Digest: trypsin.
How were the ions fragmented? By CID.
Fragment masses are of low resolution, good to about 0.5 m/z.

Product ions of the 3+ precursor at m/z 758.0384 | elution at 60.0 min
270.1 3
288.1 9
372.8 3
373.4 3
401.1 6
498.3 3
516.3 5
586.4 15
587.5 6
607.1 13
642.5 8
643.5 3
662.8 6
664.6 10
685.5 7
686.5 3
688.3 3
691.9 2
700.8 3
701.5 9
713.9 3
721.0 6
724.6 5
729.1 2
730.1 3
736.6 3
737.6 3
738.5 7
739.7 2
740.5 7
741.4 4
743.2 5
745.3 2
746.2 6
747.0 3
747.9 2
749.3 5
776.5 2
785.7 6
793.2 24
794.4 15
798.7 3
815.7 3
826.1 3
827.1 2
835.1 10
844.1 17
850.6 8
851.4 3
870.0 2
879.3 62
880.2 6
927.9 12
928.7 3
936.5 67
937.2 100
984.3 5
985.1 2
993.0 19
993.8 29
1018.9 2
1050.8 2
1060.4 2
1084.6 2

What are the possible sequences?
DGDIDGDGSLDERELVPTLQK
Confidence: 99%

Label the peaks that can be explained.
[(288.1, "b3"), (401.1, "b4"), (498.3, "b5-H2O"), (516.3, "b5"), (586.4, "y5"), (587.5, "y5 isotope"), (607.1, "y10^2+"), (664.6, "y11^2+ or b13-H2O^2+"), (685.5, "y6"), (686.5, "y6 isotope"), (688.3, "b7"), (721.0, "y12^2+"), (745.3, "b8"), (793.2, "y14^2+"), (835.1, "b16-H2O^2+"), (844.1, "b16^2+"), (850.6, "y15^2+"), (879.3, "y16^2+"), (936.5, "y17^2+"), (993.0, "y18^2+"), (1050.8, "y19^2+"), (1060.4, "b11")]

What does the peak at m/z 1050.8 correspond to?
Assignment for m/z 1050.8: y19^2+, i.e. the last 19 residues (DIDGDGSLDERELVPTLQK), charge 2+.

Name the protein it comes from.
EF-hand domain-containing protein (A0A8W8L284), residues 116 to 136 (shared; other genes: 1).

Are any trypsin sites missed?
The sequence shows 1: after R13.

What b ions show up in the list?
b3, b4, b5, b7, b8, b11 and b16.